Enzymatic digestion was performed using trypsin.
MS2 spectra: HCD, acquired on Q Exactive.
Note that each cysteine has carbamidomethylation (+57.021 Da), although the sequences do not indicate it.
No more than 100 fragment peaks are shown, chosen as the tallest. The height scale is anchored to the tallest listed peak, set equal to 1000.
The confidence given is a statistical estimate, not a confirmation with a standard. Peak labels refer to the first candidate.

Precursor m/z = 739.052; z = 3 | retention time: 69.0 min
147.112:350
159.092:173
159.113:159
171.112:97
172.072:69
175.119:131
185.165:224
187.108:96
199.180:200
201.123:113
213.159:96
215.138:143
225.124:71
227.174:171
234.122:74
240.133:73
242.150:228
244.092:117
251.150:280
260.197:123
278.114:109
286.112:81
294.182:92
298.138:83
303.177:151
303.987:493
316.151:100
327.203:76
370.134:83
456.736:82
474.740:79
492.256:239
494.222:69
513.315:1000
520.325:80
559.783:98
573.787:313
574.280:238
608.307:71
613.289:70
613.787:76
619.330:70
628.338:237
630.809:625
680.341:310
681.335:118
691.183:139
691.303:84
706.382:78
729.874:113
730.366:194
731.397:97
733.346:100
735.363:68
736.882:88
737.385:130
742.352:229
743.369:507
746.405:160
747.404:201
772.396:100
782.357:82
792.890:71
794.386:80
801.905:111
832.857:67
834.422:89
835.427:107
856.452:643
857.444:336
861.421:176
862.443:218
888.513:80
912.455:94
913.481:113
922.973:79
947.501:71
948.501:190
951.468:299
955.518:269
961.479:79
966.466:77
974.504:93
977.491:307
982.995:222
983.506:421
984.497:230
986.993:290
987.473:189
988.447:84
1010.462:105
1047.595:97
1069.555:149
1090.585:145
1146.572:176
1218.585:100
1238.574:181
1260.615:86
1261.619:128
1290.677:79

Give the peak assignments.
175.119 y_1
513.315 y_4
628.338 y_5
743.369 y_6
856.452 y_7
955.518 y_8
1069.555 y_9
982.995 y_17++
251.150 b_2
912.455 b_8
456.736 b_8++
983.506 b_9
492.256 b_9++
1146.572 b_10
573.787 b_10++
1260.615 b_11
630.809 b_11++
680.341 b_12++
736.882 b_13++
794.386 b_14++
608.307 y_10-NH3++
966.466 b_9-NH3
327.203 int. NVL
737.385 b_13++ M+1
1261.619 b_11 M+1

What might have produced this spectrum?
LHGVRDYAAYNVLDDPQLR
Confidence in the match: highly likely, 90%

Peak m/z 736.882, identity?
That peak, m/z 736.882, is b_13++: the first 13 residues (LHGVRDYAAYNVL), charge 2+.